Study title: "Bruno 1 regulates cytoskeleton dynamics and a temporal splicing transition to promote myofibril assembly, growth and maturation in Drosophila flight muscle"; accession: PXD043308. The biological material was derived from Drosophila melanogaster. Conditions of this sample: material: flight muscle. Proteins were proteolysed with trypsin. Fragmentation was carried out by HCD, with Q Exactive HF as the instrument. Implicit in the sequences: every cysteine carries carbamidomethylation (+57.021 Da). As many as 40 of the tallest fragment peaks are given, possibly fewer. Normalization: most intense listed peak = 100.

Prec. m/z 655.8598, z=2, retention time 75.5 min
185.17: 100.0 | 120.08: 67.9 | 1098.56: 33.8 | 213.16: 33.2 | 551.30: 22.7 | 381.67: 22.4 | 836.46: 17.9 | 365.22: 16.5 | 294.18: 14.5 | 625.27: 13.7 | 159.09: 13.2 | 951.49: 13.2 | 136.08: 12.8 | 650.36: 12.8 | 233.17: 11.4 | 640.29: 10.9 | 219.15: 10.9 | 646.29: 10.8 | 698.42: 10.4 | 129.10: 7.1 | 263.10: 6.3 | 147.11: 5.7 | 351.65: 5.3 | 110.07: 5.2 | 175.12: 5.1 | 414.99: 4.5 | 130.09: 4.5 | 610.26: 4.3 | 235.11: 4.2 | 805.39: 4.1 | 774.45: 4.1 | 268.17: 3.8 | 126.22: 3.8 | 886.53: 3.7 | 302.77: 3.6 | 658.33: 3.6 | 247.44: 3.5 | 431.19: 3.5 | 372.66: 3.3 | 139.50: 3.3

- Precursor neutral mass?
  M = (m/z − 1.00728) × 2 = 1309.705 Da.

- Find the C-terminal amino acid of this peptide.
  It is lysine (K).

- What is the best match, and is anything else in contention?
  #1 LVFDSVVWAFK, 0.99

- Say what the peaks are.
  147.11 (y1) | 294.18 (y2) | 365.22 (y3) | 551.30 (y4) | 650.36 (y5) | 836.46 (y7) | 951.49 (y8) | 1098.56 (y9) | 213.16 (b2) | 129.10 (y1-H2O) | 130.09 (y1-NH3) | 185.17 (a2) | 235.11 (internal FD-CO) | 263.10 (internal FD) | 120.08 (F immonium) | 159.09 (W immonium)

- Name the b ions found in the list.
  b2.

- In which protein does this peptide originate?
  Exportin-1 (emb, Q9TVM2), residues 866 to 876.